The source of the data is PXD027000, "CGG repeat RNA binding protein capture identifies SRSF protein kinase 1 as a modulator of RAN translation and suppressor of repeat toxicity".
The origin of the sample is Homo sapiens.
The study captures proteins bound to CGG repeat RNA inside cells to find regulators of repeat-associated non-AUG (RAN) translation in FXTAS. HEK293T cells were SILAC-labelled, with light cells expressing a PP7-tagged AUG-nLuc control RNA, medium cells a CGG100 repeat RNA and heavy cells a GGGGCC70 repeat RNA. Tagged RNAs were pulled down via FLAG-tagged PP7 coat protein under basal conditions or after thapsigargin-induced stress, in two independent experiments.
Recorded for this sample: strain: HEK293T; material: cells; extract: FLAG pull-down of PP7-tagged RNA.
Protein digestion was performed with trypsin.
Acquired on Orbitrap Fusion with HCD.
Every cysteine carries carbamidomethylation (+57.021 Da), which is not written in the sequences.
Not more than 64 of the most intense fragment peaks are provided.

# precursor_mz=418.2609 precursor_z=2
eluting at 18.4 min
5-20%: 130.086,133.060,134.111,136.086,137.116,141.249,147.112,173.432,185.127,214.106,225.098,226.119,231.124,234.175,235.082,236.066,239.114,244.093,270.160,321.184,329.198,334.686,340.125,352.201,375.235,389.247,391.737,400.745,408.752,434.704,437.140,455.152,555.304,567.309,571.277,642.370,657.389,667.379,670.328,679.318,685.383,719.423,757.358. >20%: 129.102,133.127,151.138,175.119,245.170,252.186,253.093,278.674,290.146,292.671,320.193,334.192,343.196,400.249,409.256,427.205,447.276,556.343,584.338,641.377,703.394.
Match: VR(+6.02)GQHTK(+4.03) (0.90)
Mods: a heavy SILAC label on R2 and a SILAC label on K7
Precursor error: +0.4 ppm
Intensity explained: 42%
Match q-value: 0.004
Protein's organism: Homo sapiens
Peak annotations: 133.127 y1-H2O, 134.111 y1-NH3, 151.138 y1, 234.175 y2-H2O, 245.170 b2-NH3, 252.186 y2, 292.671 b5++, 334.192 b6-H2O++, 334.686 b6-NH3++, 343.196 b6++, 389.247 y3, 409.256 prec-H2O++, 447.276 b4, 556.343 a5, 567.309 b5-NH3, 584.338 b5, 657.389 a6, 667.379 b6-H2O, 685.383 b6, 719.423 y6-NH3